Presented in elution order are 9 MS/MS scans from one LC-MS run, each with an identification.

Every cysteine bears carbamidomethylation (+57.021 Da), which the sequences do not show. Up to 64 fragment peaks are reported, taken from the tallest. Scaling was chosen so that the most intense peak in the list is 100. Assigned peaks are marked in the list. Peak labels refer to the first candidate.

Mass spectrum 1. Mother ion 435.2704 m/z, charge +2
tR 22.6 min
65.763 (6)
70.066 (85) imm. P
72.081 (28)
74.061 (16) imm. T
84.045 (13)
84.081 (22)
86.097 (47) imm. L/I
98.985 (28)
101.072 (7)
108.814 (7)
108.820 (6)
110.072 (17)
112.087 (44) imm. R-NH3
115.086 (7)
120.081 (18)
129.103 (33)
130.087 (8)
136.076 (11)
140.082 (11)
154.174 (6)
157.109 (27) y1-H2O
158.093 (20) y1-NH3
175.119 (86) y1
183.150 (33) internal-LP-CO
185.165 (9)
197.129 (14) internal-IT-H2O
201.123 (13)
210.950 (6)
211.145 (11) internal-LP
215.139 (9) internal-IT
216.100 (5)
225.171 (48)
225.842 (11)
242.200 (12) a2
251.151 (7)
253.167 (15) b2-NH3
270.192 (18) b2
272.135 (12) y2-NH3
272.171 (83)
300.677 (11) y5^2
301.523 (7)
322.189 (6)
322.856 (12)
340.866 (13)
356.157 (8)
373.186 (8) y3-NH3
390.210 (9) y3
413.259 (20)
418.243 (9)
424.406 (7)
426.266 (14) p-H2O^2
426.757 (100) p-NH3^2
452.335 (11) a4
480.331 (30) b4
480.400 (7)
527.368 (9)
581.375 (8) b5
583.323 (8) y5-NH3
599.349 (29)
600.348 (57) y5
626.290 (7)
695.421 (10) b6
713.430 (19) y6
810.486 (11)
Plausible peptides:
1) RLPITNR (99%)
Modifications: none | Formula: C37H68N14O10 | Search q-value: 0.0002 | Taxon: Streptomyces peucetius

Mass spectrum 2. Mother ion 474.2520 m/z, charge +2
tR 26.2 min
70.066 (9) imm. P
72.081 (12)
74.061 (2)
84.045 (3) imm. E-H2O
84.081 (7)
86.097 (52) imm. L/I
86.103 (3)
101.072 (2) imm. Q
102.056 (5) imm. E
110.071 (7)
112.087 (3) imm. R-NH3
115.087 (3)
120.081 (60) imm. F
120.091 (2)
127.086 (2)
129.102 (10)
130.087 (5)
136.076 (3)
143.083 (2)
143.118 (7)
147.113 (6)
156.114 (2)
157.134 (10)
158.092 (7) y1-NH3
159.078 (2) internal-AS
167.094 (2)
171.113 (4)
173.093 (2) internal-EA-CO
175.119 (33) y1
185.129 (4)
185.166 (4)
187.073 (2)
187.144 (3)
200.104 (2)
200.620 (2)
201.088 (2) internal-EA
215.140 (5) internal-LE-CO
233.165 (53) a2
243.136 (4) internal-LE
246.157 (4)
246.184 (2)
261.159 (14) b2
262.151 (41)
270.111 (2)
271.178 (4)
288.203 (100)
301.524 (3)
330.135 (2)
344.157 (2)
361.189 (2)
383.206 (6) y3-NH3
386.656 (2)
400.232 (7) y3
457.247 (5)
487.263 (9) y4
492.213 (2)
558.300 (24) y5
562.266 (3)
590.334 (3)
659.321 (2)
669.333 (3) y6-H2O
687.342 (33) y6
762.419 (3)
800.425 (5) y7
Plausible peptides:
1) FLEASPQR (99%)
Modifications: none | Formula: C42H66N12O13 | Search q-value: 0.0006 | Taxon: Streptomyces peucetius

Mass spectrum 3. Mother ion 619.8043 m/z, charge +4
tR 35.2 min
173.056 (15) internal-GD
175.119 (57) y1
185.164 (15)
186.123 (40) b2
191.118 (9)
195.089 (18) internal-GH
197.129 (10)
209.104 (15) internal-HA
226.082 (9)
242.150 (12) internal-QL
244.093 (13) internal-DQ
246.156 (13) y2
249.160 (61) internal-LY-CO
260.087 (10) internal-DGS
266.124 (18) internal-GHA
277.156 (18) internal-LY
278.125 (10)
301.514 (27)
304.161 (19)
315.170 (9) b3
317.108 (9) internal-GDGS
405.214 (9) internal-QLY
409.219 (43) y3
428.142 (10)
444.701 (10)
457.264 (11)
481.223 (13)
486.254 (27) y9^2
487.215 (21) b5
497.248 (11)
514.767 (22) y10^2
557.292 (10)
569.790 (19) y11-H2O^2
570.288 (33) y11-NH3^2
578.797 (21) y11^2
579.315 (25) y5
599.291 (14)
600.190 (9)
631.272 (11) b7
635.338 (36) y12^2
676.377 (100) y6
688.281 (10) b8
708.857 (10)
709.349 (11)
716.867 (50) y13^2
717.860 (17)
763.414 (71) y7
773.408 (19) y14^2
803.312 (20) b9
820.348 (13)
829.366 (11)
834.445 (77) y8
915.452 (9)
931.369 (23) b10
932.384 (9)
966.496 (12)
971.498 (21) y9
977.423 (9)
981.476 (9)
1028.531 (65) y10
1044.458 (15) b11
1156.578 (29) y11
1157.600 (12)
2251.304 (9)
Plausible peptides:
1) GKEGDGSGDQLYIQGHASPGIYAR (99%)
Modifications: none | Formula: C106H162N32O37 | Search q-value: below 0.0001 | Taxon: Streptomyces peucetius

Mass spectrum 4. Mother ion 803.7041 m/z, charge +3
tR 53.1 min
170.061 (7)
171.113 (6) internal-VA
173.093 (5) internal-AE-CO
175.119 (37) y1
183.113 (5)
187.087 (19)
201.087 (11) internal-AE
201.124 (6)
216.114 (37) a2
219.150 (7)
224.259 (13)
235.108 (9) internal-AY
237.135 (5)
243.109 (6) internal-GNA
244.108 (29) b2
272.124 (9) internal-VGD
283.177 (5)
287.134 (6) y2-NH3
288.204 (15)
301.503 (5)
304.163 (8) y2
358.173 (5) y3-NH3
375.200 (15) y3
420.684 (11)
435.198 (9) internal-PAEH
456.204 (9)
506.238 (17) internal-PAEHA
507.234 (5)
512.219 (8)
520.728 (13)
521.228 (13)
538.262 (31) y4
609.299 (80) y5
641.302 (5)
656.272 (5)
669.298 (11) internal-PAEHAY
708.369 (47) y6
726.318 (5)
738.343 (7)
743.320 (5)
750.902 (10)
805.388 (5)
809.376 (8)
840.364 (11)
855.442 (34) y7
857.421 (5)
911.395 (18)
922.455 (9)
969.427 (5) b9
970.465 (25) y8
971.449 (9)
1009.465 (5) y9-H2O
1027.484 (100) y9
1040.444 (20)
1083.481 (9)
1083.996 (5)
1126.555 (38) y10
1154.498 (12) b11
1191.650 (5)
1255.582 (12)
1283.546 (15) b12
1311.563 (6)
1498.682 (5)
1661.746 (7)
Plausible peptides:
1) GWPAEHAYGNAEVGDFVAYAER (98%)
Modifications: none | Formula: C109H149N29O34 | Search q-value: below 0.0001

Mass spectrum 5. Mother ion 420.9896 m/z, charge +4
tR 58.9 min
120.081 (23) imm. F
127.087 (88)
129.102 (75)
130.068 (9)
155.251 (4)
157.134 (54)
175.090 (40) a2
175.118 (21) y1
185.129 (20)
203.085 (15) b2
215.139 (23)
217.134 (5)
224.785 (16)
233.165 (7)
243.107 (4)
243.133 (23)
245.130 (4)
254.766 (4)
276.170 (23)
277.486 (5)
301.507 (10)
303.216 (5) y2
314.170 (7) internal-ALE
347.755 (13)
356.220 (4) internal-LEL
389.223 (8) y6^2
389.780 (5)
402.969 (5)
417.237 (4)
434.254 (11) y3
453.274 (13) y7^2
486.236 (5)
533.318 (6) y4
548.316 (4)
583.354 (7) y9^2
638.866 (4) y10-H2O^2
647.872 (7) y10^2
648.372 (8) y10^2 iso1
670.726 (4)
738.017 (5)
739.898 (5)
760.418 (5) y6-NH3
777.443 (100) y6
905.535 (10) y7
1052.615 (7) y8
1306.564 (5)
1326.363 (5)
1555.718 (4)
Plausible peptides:
1) AMALELFKPFVMKR (99%)
Modifications: none | Formula: C79H129N19O17S2 | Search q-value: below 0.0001 | Taxon: Streptomyces peucetius

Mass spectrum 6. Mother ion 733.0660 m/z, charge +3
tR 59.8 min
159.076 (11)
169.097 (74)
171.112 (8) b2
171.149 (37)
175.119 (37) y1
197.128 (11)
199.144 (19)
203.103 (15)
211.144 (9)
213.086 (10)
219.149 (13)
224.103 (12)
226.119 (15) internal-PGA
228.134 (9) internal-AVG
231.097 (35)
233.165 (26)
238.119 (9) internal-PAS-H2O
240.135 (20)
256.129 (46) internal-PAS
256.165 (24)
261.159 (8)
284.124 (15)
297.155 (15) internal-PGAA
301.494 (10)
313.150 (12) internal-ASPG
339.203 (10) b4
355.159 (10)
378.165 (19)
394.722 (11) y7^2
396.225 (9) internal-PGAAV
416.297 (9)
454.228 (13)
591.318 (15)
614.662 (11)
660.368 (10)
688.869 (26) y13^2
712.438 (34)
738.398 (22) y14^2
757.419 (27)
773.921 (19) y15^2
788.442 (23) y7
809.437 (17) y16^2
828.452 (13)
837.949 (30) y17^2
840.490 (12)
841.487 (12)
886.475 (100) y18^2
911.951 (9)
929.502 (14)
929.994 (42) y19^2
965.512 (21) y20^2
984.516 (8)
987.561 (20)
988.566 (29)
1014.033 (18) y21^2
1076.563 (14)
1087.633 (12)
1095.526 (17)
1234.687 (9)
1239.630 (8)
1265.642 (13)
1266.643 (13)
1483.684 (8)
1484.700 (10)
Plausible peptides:
1) GIPASPGAAVGAVVFDSAEAVRR (99%)
Modifications: none | Formula: C96H157N29O30 | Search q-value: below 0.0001
Probable co-eluting peptide: IFDPAAVDEYFTAPEDIKR (3+, m/z 733.03): b2 261.159, y3 416.297, y5 660.368, y6 757.419, y7 828.452, y8 929.502, y10 1239.630

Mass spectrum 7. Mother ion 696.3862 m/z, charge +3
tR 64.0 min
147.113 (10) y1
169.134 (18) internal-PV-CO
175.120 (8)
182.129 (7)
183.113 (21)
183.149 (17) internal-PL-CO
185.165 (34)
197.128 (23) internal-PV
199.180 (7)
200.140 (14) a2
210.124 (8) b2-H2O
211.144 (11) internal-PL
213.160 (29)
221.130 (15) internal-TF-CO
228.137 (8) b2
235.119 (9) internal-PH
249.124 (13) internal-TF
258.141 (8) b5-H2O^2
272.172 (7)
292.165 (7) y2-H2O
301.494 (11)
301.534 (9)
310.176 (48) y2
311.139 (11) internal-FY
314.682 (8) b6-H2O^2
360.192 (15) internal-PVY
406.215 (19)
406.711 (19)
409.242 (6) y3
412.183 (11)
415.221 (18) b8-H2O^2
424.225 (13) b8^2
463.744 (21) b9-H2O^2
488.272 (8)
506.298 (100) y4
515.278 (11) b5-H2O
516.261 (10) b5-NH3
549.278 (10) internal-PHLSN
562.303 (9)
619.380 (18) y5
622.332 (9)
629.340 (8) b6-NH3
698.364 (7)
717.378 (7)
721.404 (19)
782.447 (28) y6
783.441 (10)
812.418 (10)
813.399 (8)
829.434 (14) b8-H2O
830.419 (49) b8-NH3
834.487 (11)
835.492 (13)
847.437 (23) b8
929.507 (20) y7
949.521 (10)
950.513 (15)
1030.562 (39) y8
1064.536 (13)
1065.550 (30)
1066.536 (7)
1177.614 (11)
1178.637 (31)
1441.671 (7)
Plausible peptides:
1) QVAPHLSNPLTFYLPVYK (99%)
Modifications: none | Formula: C101H151N23O25 | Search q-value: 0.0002

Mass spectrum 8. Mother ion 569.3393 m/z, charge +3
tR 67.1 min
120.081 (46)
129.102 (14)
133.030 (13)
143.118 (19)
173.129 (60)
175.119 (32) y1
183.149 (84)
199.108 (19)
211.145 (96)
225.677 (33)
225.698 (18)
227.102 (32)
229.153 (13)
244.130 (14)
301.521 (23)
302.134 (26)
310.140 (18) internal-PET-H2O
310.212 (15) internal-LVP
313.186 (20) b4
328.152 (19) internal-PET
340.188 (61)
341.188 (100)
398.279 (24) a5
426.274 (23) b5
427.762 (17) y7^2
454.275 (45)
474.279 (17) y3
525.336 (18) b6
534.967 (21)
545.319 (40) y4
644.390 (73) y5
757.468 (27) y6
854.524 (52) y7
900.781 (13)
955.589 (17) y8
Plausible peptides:
1) AALGLVPETPIVAWLR (99%)
Modifications: none | Formula: C81H132N20O20 | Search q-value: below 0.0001

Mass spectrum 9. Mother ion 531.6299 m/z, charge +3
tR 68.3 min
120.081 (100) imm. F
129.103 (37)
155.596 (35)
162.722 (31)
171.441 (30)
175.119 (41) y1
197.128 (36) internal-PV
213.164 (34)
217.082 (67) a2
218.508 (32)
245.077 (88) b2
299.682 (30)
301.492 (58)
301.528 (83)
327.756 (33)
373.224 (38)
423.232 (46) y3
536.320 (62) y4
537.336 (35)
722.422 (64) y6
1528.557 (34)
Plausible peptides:
1) DEIFGPVLSVLTFR (90%)
Modifications: none | Formula: C75H117N17O21 | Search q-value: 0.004 | Taxon: Streptomyces peucetius

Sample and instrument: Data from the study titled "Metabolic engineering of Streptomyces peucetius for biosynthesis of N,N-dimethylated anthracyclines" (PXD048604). Species of origin: Streptomyces peucetius subsp. caesius. The peptides come from proteins digested with trypsin. Fragmentation by HCD; spectra measured on Q Exactive HF.